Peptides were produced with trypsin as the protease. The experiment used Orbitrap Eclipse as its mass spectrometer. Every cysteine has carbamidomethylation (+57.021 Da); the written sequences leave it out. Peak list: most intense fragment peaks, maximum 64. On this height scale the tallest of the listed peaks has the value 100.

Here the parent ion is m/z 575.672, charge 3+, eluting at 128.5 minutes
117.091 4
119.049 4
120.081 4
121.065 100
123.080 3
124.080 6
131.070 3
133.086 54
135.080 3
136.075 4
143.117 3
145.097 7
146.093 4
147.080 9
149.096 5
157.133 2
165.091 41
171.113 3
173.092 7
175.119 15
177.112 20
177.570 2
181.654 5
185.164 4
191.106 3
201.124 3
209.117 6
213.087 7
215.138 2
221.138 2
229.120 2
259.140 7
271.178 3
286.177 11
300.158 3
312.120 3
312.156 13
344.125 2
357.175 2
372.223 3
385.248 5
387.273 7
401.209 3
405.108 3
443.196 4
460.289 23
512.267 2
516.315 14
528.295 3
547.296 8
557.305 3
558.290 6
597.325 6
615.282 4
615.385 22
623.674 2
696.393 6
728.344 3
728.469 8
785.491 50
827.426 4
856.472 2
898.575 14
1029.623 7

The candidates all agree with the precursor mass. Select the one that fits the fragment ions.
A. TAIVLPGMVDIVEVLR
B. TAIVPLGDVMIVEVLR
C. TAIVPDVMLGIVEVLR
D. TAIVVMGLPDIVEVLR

Answer: C, TAIVPDVMLGIVEVLR.

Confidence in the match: high
Fragment assignments: 145.097 -> a2; 173.092 -> b2; 175.119 -> y1; 271.178 -> y2-NH3; 286.177 -> b3; 312.156 -> internal VPD; 385.248 -> b4; 387.273 -> y3; 443.196 -> internal PDVM; 516.315 -> y4; 597.325 -> b6; 615.385 -> y5; 696.393 -> b7; 728.469 -> y6; 785.491 -> y7; 898.575 -> y8; 1029.623 -> y9